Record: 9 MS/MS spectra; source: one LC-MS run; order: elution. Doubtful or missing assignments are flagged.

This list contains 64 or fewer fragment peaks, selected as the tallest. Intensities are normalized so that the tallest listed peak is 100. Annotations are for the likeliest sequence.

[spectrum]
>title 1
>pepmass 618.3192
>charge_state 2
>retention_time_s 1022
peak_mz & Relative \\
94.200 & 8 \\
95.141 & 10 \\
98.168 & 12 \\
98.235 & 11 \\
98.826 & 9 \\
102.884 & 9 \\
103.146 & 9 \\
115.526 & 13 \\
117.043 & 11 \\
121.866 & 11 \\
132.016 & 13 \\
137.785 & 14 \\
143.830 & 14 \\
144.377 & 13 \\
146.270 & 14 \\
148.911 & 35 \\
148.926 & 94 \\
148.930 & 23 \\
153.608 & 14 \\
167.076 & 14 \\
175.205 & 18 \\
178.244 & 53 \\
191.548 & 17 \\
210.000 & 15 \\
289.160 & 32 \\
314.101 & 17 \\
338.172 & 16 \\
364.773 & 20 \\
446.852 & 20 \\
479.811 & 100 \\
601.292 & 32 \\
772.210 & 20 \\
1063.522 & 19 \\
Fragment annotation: -
Top candidate: not identified

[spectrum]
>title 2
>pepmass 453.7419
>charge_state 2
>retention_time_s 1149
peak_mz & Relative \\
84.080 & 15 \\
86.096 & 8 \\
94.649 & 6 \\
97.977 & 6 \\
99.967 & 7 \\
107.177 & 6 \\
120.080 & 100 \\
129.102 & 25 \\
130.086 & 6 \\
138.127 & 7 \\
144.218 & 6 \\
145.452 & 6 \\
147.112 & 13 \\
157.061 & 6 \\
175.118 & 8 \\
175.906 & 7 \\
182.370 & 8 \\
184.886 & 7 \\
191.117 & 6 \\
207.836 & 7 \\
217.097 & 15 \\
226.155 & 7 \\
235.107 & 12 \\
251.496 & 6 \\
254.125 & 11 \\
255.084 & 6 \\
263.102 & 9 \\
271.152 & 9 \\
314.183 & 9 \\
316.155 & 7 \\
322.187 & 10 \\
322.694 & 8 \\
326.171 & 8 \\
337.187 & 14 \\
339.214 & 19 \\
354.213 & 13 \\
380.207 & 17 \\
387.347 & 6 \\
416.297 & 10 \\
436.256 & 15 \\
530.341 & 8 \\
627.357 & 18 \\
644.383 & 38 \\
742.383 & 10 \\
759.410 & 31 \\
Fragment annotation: 147.11: y1 +K; 416.30: y3 +IR; 530.34: y4 +N; 644.38: y5 +N; 322.69: y5²⁺; 759.41: y6 +D; 380.21: y6²⁺; 263.10: b2 +FD; 129.10: y1-H2O; 130.09: y1-NH3; 627.36: y5-NH3; 314.18: y5-NH3²⁺; 742.38: y6-NH3; 235.11: a2; 84.08: imm(K-NH3); 86.10: imm(L/I); 120.08: imm(F)
Top candidate: FDNNIRK
Confidence: 95%
Precursor mass error: -2.9 ppm | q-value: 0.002

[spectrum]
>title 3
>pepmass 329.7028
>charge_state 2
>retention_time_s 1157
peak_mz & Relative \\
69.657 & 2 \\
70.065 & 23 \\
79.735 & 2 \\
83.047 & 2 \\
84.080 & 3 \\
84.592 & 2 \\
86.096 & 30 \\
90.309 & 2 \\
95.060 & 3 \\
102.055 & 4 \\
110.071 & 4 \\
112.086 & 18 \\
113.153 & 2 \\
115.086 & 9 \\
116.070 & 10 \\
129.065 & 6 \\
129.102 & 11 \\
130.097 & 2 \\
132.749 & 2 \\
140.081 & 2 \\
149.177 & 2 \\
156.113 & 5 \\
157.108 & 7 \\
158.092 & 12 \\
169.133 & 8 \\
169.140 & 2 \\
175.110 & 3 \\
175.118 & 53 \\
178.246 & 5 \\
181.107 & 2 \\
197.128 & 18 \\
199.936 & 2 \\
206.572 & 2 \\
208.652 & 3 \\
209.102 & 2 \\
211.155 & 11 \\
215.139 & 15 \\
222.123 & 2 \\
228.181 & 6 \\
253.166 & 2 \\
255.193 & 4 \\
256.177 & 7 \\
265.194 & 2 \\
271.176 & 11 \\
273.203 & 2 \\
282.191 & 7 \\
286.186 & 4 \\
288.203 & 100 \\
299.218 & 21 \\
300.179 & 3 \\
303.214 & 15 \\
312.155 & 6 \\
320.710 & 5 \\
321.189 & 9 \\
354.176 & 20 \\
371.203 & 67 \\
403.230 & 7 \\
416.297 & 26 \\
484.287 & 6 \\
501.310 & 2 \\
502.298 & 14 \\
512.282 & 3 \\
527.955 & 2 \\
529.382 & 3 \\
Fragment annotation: -
Top candidate: none found

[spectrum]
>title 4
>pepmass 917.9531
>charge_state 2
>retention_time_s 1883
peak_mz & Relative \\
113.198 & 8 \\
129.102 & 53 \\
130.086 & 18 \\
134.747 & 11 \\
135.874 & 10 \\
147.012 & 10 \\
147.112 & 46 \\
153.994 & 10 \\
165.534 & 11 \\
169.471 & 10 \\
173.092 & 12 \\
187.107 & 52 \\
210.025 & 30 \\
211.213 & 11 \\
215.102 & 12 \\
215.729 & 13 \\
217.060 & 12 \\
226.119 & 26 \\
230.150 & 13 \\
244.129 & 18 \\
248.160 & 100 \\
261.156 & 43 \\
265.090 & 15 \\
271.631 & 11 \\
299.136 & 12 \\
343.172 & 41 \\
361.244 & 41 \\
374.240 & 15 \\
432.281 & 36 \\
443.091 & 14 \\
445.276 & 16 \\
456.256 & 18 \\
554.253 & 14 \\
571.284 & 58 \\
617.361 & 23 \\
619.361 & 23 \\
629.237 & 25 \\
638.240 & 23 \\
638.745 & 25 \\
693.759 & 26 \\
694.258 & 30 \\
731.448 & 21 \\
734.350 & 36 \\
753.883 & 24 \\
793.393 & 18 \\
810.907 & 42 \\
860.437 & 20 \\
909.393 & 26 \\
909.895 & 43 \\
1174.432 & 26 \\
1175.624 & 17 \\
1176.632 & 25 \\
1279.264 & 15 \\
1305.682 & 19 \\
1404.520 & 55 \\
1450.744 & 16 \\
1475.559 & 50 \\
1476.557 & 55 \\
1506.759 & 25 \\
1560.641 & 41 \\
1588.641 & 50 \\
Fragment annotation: -
Top candidate: no peptide assigned

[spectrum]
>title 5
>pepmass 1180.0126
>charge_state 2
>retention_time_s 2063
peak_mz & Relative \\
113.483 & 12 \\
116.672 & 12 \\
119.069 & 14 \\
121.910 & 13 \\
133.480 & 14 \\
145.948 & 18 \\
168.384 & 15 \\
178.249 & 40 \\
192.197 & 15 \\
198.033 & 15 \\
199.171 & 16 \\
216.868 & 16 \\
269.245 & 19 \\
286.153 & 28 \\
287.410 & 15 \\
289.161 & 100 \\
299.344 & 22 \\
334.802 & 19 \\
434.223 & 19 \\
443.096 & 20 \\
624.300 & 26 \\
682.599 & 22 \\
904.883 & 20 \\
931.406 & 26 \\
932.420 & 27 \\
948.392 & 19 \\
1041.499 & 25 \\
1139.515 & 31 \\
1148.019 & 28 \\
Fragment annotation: -
Top candidate: no reliable match

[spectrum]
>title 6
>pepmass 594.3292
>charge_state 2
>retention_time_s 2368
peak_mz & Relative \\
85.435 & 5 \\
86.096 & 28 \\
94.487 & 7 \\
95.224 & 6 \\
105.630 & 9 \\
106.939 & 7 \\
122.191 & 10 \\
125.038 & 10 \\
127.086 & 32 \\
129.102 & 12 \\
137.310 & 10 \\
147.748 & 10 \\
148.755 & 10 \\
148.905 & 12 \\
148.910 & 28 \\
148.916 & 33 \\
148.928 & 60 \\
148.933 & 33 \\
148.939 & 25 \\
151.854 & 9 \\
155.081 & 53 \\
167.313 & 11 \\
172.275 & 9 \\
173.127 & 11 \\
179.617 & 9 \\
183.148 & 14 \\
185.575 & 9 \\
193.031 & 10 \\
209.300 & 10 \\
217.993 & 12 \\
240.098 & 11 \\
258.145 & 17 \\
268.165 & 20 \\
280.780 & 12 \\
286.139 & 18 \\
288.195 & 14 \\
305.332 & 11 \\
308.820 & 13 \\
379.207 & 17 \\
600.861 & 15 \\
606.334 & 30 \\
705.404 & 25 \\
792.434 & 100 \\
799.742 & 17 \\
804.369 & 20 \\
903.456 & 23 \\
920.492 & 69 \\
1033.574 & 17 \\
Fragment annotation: -
Top candidate: unknown

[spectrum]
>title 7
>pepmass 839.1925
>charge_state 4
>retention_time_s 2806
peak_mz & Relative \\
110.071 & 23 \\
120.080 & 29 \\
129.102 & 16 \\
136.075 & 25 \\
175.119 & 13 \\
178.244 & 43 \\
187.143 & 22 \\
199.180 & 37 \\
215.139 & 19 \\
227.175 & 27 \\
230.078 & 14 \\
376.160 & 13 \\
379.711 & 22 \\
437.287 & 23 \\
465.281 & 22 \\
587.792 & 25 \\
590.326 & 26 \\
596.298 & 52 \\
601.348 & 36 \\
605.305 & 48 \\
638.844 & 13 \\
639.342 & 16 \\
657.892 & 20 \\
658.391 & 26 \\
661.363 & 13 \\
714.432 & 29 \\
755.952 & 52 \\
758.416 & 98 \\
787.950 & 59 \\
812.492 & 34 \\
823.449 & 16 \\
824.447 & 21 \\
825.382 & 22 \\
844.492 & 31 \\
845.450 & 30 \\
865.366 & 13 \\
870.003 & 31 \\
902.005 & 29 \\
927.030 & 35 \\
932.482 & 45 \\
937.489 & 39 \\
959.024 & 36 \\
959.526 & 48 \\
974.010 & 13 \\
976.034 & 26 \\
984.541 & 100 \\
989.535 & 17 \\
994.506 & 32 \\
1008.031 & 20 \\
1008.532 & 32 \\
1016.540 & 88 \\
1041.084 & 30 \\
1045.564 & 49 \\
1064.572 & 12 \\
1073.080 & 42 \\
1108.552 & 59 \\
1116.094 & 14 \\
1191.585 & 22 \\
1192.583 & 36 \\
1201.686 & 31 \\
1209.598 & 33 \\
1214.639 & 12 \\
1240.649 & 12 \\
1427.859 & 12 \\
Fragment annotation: 175.12: y1 +R; 661.36: y12²⁺; 215.14: b2 +IT; 657.89: b12²⁺; 1427.86: b13 +I; 714.43: b13²⁺; 984.54: b9-NH3; 1008.03: b18-H2O²⁺; 187.14: a2; 120.08: imm(F); 658.39: b12²⁺+i; 1008.53: b18-H2O²⁺+i
Top candidate: ITTLEAKFPLLSIEQGC[+57.0215]MVSKDADITVAFR
Confidence: 35%

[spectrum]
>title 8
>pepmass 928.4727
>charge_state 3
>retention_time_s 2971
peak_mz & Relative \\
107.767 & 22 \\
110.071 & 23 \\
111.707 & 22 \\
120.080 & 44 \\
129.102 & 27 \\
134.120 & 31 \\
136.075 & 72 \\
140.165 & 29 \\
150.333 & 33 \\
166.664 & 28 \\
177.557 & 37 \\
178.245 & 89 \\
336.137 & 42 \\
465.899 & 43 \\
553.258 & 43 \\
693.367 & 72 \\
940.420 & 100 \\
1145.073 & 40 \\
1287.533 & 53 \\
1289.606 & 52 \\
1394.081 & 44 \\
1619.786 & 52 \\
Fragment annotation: -
Top candidate: no peptide assigned

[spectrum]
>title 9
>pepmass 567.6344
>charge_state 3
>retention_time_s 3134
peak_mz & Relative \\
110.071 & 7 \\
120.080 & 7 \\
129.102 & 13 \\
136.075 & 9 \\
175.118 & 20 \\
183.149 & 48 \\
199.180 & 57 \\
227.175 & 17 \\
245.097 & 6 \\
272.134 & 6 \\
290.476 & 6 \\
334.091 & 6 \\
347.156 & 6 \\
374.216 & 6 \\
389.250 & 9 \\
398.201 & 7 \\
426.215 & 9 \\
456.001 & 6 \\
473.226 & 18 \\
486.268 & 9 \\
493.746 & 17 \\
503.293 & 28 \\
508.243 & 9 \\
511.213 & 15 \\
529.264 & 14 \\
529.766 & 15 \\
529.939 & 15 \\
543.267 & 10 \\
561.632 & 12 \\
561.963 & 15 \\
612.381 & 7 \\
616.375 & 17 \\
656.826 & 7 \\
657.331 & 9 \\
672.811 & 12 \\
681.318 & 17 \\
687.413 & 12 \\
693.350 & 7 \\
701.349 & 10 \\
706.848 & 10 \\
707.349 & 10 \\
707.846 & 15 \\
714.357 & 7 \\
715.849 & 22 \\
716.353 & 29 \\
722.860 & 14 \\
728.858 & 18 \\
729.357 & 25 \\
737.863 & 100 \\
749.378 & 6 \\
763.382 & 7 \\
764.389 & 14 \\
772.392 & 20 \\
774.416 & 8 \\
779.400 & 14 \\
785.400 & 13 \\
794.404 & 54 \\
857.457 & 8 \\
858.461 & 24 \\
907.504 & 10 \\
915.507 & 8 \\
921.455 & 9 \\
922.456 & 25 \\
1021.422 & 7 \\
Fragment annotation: -
Top candidate: no reliable match

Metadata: Sample from Prevotella intermedia ATCC 25611 = DSM 20706. Recorded for this sample: strain: ATCC 25611. Proteolytic enzyme: trypsin. MS/MS acquired on Orbitrap Fusion Lumos.